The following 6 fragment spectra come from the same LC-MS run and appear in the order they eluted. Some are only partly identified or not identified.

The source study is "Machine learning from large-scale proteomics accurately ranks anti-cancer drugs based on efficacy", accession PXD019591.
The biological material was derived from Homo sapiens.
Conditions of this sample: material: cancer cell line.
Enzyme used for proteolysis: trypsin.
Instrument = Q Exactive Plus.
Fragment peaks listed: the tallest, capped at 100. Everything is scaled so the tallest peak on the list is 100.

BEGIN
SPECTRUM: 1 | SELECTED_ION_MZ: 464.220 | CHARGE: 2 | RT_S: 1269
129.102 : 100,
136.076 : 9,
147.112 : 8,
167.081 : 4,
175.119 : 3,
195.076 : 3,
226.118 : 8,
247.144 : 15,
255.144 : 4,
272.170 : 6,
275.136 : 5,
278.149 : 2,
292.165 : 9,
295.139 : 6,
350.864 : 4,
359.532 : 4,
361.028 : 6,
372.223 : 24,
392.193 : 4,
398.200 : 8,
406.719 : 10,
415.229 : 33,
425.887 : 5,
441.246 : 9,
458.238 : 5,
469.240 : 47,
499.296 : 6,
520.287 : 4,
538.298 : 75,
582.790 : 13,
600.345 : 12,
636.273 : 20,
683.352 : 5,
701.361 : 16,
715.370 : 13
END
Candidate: KYPS[+79.9663]PQK
ID confidence: high
Share of listed intensity explained: 65%
Cleavages seen: 3 of 6
Order not shown by the fragments: K1-Y2, P3-S4, P5-Q6
Assignments: y(1) (147.112), y(3) (372.223), y(5) (636.273), b(2) (292.165), y(1)-18 (129.102), y(4)-98 (441.246), y(5)-98 (538.298), y(6)-98 (701.361), b(2)-17 (275.136), b(4)-98 (458.238), b(5)-98^2+ (278.149), b(6)-98 (683.352), parent-98^2+ (415.229), int. PQ (226.118), imm(Y) (136.076)

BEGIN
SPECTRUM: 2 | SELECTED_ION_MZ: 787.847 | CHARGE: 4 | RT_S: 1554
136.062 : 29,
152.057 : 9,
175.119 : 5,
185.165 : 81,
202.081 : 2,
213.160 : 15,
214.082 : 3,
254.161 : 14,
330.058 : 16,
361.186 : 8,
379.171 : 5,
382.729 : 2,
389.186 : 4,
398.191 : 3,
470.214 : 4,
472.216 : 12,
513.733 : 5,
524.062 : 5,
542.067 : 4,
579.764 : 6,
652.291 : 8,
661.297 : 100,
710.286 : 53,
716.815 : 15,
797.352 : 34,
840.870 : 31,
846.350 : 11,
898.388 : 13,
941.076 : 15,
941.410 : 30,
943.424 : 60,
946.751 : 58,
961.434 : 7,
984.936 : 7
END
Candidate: LVPRPGSGSSSGSSNSGSQPGSHPGSQSGS[+79.9663]GER
ID confidence: very low
Runners-up: LVPRPGSGSSSGSSNSGSQPGSHPGSQS[+79.9663]GSGER - very low; LVPRPGSGSSSGSSNSGSQPGSHPGS[+79.9663]QSGSGER - very low
Assignments, taking the likeliest candidate: y(1) (175.119), y(3) (361.186), y(14)^2+ (710.286), y(17)^2+ (846.350), b(2) (213.160), b(8)^2+ (382.729), y(10)-98 (943.424), y(10)-98^2+ (472.216), y(14)-98^2+ (661.297), y(17)-98^2+ (797.352), y(18)-98^2+ (840.870), y(20)-98^2+ (941.410), y(21)-98^2+ (984.936), a(2) (185.165), int. PR (254.161)

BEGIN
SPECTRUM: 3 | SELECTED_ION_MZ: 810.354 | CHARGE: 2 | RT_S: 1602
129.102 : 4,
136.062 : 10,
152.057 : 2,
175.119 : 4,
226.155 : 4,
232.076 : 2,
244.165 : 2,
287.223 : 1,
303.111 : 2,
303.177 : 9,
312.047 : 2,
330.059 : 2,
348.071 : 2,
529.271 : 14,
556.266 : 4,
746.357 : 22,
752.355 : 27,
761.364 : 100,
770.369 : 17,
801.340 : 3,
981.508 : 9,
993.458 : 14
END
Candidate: C[+57.0215]AAPRPPSSS[+79.9663]PEQR
ID confidence: medium
Runners-up: C[+57.0215]AAPRPPS[+79.9663]SSPEQR - very low; C[+57.0215]AAPRPPSS[+79.9663]SPEQR - very low
Assignments, taking the likeliest candidate: y(1) (175.119), y(2) (303.177), y(4) (529.271), b(2) (232.076), b(3) (303.111), b(5) (556.266), b(10)-98 (993.458), parent-98^2+ (761.364), parent-18^2+ (801.340)

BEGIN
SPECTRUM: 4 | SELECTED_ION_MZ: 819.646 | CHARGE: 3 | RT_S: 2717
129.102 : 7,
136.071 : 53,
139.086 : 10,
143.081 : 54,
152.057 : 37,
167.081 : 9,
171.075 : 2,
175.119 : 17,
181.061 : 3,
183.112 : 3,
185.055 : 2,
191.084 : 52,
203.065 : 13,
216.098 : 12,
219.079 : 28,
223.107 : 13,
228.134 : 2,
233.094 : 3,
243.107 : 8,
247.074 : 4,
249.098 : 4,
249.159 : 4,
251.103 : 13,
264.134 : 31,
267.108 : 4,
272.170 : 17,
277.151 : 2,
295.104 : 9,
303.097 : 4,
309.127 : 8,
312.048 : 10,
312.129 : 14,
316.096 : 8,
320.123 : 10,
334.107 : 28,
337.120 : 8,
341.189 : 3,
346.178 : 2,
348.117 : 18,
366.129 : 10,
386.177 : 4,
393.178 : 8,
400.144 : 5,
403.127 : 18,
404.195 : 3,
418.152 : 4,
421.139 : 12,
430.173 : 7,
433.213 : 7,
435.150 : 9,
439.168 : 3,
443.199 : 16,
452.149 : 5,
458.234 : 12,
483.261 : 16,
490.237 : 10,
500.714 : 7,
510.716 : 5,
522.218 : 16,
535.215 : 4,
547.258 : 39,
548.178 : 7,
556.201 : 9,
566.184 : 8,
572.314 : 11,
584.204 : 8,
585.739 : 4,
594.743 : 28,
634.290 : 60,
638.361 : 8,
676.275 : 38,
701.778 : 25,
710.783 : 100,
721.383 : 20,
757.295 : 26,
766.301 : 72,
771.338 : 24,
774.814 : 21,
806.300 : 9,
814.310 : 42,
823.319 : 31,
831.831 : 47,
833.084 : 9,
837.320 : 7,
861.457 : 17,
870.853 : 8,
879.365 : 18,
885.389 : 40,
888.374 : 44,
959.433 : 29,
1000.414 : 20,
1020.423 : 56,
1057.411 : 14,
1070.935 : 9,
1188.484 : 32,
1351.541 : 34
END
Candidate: SMDSYLNQS[+79.9663]YGMDNHSGGGGGSR
ID confidence: high
Share of listed intensity explained: 49%
Cleavages seen: 14 of 22
Order not shown by the fragments: S1-M2, L6-S9, G11-M12, G19-S22
Assignments: y(1) (175.119), y(5) (433.213), y(6) (490.237), y(7) (547.258), y(8) (634.290), y(9)^2+ (386.177), y(10) (885.389), y(10)^2+ (443.199), y(11) (1000.414), y(11)^2+ (500.714), y(13) (1188.484), y(13)^2+ (594.743), y(14) (1351.541), y(14)^2+ (676.275), b(2) (219.079), b(3) (334.107), b(4) (421.139), b(5) (584.204), y(13)-18^2+ (585.739), y(15)-98^2+ (710.783), y(16)-98^2+ (774.814), y(17)-98^2+ (831.831), y(18)-98^2+ (888.374), y(21)-98^2+ (1070.935), b(3)-18 (316.096), b(4)-18 (403.127), a(2) (191.084), int. DS-18 (185.055), int. DS (203.065), int. SY-28 (223.107), int. LN (228.134), int. SY-18 (233.094), int. NQ (243.107), int. MD (247.074), int. SY (251.103), int. DSY-18 (348.117), int. DSY (366.129)

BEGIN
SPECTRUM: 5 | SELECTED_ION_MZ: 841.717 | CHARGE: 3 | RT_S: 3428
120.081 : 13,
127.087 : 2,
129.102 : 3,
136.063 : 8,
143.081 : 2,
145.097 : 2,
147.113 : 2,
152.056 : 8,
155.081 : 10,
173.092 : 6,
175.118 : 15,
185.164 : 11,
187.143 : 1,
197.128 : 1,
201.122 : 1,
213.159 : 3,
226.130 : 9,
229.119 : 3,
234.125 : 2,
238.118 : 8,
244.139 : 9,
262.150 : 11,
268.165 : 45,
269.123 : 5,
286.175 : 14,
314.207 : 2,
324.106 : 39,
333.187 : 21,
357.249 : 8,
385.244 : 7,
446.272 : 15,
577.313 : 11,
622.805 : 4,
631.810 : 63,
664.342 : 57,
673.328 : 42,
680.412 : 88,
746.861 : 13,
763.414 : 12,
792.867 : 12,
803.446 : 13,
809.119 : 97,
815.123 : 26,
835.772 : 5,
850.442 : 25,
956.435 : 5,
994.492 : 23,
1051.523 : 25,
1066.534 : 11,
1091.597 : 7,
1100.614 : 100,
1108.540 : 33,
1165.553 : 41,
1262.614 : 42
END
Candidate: ATLVESSTSGFT[+79.9663]PGGGGSSVSMIASR
ID confidence: fairly high
Runners-up: ATLVES[+79.9663]STSGFTPGGGGSSVSMIASR - very low; ATLVESS[+79.9663]TSGFTPGGGGSSVSMIASR - very low
Share of listed intensity explained: 57%
Cleavages seen: 16 of 25
Order not shown by the fragments: A1-T2, E5-T12, G17-S18
Assignments, taking the likeliest candidate: y(1) (175.118), y(2) (262.150), y(3) (333.187), y(4) (446.272), y(5) (577.313), y(6) (664.342), y(7) (763.414), y(8) (850.442), y(10) (994.492), y(11) (1051.523), y(12) (1108.540), y(13) (1165.553), y(14) (1262.614), y(14)^2+ (631.810), b(2) (173.092), b(3) (286.175), b(4) (385.244), y(2)-18 (244.139), y(14)-18^2+ (622.805), y(15)-98^2+ (673.328), y(16)-98^2+ (746.861), b(2)-18 (155.081), b(3)-18 (268.165), a(2) (145.097), a(4) (357.249), int. LV-28 (185.164), int. VE-28 (201.122), int. LV (213.159), int. VE (229.119), int. PGGG (269.123), int. TLV (314.207), imm(F) (120.081)

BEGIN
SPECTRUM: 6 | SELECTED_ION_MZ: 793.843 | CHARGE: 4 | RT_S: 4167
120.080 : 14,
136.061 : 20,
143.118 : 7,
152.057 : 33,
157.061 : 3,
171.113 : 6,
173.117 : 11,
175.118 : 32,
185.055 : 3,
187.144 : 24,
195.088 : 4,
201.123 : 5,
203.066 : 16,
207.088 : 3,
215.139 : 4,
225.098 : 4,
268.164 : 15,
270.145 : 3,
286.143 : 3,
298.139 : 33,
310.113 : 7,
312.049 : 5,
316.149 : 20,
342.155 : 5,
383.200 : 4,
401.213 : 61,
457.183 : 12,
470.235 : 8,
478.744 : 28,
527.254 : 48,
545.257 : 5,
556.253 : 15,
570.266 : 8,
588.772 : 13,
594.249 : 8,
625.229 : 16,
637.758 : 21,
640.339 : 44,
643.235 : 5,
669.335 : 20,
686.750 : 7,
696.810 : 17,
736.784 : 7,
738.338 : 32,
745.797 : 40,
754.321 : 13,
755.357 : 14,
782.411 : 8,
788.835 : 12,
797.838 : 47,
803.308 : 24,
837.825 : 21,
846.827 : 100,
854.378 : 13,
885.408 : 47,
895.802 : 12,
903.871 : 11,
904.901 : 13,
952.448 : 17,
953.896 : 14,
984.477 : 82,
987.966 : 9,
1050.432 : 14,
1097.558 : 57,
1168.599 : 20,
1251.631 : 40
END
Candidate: DSLLDGHFVLATLSDTDSHS[+79.9663]QDLGS[+79.9663]PER
ID confidence: high
Share of listed intensity explained: 71%
Cleavages seen: 13 of 27
Order not shown by the fragments: D1-S2, L4-H7, T12-L13, S14-D17, H19-L23, G24-S25, P26-E27
Assignments: y(1) (175.118), y(3) (401.213), y(5) (625.229), y(10)^2+ (643.235), y(11)^2+ (686.750), y(15)^2+ (895.802), b(2) (203.066), b(3) (316.149), b(7) (738.338), b(8) (885.408), b(9) (984.477), b(10) (1097.558), b(11) (1168.599), y(3)-18 (383.200), y(4)-98 (470.235), y(5)-98 (527.254), y(6)-98 (640.339), y(7)-98 (755.357), y(9)-98 (1050.432), y(10)-98^2+ (594.249), y(11)-98^2+ (637.758), y(13)-98^2+ (745.797), y(14)-98^2+ (803.308), y(15)-98^2+ (846.827), y(17)-98^2+ (953.896), b(2)-18 (185.055), b(3)-18 (298.139), b(12)-18 (1251.631), int. LG-28 (143.118), int. LG (171.113), int. TL-28 (187.144), int. GH (195.088), int. SL (201.123), int. SH-18 (207.088), int. TL (215.139), int. SH (225.098), int. DGH (310.113), int. GHF (342.155), int. DGHF (457.183), imm(F) (120.080)